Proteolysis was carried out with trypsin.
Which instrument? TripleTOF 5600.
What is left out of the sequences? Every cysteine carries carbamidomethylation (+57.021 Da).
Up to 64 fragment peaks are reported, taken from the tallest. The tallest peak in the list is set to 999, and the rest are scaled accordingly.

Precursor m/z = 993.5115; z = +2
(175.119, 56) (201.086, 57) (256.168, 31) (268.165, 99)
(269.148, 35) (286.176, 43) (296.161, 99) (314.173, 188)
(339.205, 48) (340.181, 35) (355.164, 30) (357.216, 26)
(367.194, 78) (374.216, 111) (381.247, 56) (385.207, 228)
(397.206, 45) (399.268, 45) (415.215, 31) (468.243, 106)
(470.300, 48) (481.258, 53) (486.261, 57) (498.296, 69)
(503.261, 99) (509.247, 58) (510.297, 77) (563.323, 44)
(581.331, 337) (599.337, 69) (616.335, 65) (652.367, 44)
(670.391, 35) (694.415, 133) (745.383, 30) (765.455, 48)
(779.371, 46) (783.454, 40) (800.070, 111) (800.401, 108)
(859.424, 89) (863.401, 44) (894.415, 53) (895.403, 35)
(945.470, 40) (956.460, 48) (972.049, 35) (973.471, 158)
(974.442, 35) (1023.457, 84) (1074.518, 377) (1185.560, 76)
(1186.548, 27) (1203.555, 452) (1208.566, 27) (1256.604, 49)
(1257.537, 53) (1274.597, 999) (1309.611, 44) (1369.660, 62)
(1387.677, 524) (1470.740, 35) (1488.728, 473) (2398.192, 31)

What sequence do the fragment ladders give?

Since the precursor at m/z 993.5115 has charge 2+, its neutral mass is 1985.008 Da.

In the y series, reading runs from the C-terminus and begins at water plus a proton (19.018):
y1 175.119: +156.101 = R
y3 374.216: +199.097 = a gap consistent with A + Q
y4 503.261: +129.045 = E
y5 616.335: +113.074 = L/I
y6 745.383: +129.048 = E
y7 859.424: +114.041 = N
y8 973.471: +114.047 = N
y9 1074.518: +101.047 = T
y10 1203.555: +129.037 = E
y11 1274.597: +71.042 = A
y12 1387.677: +113.080 = L/I
y13 1488.728: +101.051 = T
What is left from the last y ion to MH+: 497.29 = a gap (residues unknown)

b ions read from the N-terminal end; the starting point is a proton (1.007):
b2 201.086: +200.079 = a gap consistent with A + E
b3 314.173: +113.087 = L/I
b4 385.207: +71.034 = A
b5 498.296: +113.089 = L/I
b6 599.337: +101.041 = T
b8 783.454: +184.117 = a gap consistent with A + L/I

What the steps support is [200.079 Da]LALTLAETNNELE[199.097 Da]R; they leave the rest open. L is written for L/I.

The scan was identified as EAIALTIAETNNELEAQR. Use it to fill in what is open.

200.079 = EA (calculated 200.080)
199.097 = AQ (calculated 199.096)
Total: 1985.007 Da calculated, 1985.008 Da from the precursor.

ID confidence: firm
Annotation: 1274.597 is y11 | 1387.677 is y12 | 1488.728 is y13 | 1203.555 is y10 | 1074.518 is y9 | 581.331 is b6-H2O | 385.207 is b4 | 314.173 is b3 | 973.471 is y8 | 694.415 is b7-H2O | 374.216 is y3 | 503.261 is y4 | 296.161 is b3-H2O | 859.424 is y7 | 367.194 is b4-H2O | 1185.560 is y10-H2O | 498.296 is b5 | 599.337 is b6 | 616.335 is y5 | 1369.660 is y12-H2O | 201.086 is b2 | 175.119 is y1 | 1256.604 is y11-H2O | 765.455 is b8-H2O | 956.460 is y8-NH3 | 470.300 is a5 | 286.176 is a3 | 783.454 is b8 | 1470.740 is y13-H2O | 256.168 is internal-AIA | 415.215 is internal-TIAE | 745.383 is y6 | 1186.548 is y10-NH3